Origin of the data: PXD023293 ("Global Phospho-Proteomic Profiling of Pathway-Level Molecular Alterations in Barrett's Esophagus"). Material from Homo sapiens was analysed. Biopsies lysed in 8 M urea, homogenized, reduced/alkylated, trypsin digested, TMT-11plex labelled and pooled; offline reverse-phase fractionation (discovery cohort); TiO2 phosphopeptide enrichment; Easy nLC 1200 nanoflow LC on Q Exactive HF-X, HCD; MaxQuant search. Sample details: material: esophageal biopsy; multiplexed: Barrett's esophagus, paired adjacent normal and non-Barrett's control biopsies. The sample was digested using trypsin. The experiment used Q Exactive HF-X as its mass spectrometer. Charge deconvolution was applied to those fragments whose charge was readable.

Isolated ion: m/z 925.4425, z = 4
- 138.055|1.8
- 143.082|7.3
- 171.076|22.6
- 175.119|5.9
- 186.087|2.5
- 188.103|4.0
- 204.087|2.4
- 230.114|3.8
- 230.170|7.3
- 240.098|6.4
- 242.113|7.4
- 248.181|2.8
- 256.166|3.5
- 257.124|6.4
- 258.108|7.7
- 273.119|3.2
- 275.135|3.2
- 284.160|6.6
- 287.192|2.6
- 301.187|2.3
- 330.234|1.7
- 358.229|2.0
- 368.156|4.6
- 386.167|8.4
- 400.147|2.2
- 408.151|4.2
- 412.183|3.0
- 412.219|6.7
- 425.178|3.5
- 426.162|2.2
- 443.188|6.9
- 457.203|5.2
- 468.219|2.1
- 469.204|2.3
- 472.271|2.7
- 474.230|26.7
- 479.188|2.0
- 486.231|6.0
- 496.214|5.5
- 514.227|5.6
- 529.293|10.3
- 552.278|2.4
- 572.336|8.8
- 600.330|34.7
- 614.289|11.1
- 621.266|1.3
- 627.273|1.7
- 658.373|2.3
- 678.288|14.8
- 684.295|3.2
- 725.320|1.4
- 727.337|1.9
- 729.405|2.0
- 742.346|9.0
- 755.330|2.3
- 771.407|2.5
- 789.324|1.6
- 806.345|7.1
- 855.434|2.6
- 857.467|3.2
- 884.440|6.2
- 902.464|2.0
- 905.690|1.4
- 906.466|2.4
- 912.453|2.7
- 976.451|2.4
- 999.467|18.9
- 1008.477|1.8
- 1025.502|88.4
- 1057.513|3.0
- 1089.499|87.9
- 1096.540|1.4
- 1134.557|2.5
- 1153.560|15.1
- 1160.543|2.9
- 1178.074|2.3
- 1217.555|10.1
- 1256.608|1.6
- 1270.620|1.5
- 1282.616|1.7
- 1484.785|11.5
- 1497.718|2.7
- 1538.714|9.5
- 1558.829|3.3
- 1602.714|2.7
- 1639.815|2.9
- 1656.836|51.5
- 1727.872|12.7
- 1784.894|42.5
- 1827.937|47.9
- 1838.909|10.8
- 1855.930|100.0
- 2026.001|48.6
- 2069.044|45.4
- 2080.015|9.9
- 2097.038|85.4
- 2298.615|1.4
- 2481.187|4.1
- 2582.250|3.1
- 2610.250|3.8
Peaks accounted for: 143.082 is int P[Oxidation]G-28 | 171.076 is int P[Oxidation]G | 175.119 is y1 | 186.087 is int AN | 230.170 is cleaved tag | 240.098 is int P[Oxidation]GS-18 | 242.113 is int GAP[Oxidation] | 257.124 is int QGA | 258.108 is int P[Oxidation]GS | 273.119 is int GSQ | 284.160 is int P[Oxidation]GL | 287.192 is b1 | 330.234 is a2 | 358.229 is b2 | 386.167 is int P[Oxidation]GSQ | 400.147 is int P[Oxidation]GND | 412.183 is int P[Oxidation]GAP[Oxidation]G | 412.219 is int P[Oxidation]GLQ | 443.188 is int P[Oxidation]GSQG | 457.203 is y4-17 | 472.271 is b3 | 474.230 is y4 | 514.227 is int P[Oxidation]GSQGA | 529.293 is b4 | 572.336 is a5 | 600.330 is b5 | 614.289 is y6-64 | 621.266 is y5 | 678.288 is y6 | 742.346 is y7-64 | 771.407 is b13(2+) | 789.324 is y7-17 | 806.345 is y7 | 855.434 is b15-18(2+) | 884.440 is b8 | 912.453 is y9-64 | 976.451 is y9 | 999.467 is b9 | 1025.502 is y10-64 | 1089.499 is y10 | 1096.540 is b21-18(2+) | 1153.560 is y12-64 | 1160.543 is y11 | 1217.555 is y12 | 1484.785 is b12 | 1538.714 is y16-64 | 1602.714 is y16 | 1639.815 is b14-17 | 1656.836 is b14 | 1727.872 is b15 | 1784.894 is b16 | 1827.937 is a17 | 1838.909 is b17-17 | 1855.930 is b17 | 2026.001 is b19 | 2069.044 is a20 | 2080.015 is b20-17 | 2097.038 is b20 | 2582.250 is a26 | 2610.250 is b26
Match: [TMT6plex]-GANGAP[Oxidation]GNDGAK[TMT6plex]GDAGAP[Oxidation]GAP[Oxidation]GSQGAP[Oxidation]GLQGM[Oxidation]P[Oxidation]GER, 0.70